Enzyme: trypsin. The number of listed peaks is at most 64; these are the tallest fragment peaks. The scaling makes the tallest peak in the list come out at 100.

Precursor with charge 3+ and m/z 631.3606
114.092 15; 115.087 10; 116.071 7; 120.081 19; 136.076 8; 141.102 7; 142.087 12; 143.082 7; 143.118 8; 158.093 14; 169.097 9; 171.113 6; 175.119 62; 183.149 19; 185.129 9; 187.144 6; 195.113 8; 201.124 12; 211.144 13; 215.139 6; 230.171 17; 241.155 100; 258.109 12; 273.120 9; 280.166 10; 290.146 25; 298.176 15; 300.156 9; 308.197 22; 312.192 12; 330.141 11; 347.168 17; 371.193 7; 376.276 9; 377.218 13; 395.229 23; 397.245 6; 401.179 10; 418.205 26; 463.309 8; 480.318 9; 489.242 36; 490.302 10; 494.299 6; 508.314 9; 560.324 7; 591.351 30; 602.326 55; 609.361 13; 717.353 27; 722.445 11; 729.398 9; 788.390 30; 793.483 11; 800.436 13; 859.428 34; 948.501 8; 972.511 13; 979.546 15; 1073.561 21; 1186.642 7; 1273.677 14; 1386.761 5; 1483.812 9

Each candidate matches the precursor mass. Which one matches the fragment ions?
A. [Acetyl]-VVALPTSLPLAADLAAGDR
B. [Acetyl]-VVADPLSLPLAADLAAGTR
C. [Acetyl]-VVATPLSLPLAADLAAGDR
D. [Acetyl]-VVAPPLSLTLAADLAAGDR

The answer is D. b and y ions that find a matching peak: 13 for A, 4 for B, 13 for C and 18 for D.

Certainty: 0.90
What each peak is:
- 114.092: a1
- 115.087: int. AA-28
- 141.102: int. AP-28
- 142.087: b1
- 143.082: int. AA
- 143.118: int. VA-28
- 158.093: y1-17
- 169.097: int. AP
- 171.113: int. VA
- 175.119: y1
- 183.149: int. PL-28
- 185.129: int. LA
- 187.144: int. LT-28
- 195.113: int. PP
- 201.124: int. LS
- 211.144: int. PL
- 215.139: int. LT
- 241.155: b2
- 258.109: int. AAD
- 273.120: y2-17
- 280.166: int. PLS-18
- 290.146: y2
- 298.176: int. PLS
- 300.156: int. ADL
- 308.197: int. PPL
- 312.192: b3
- 330.141: y3-17
- 347.168: y3
- 371.193: int. LAAD
- 395.229: int. PPLS
- 401.179: y4-17
- 418.205: y4
- 489.242: y5
- 508.314: int. PPLSL
- 602.326: y6
- 609.361: int. PPLSLT
- 717.353: y7
- 788.390: y8
- 859.428: y9
- 972.511: y10
- 1073.561: y11
- 1186.642: y12
- 1273.677: y13
- 1386.761: y14
- 1483.812: y15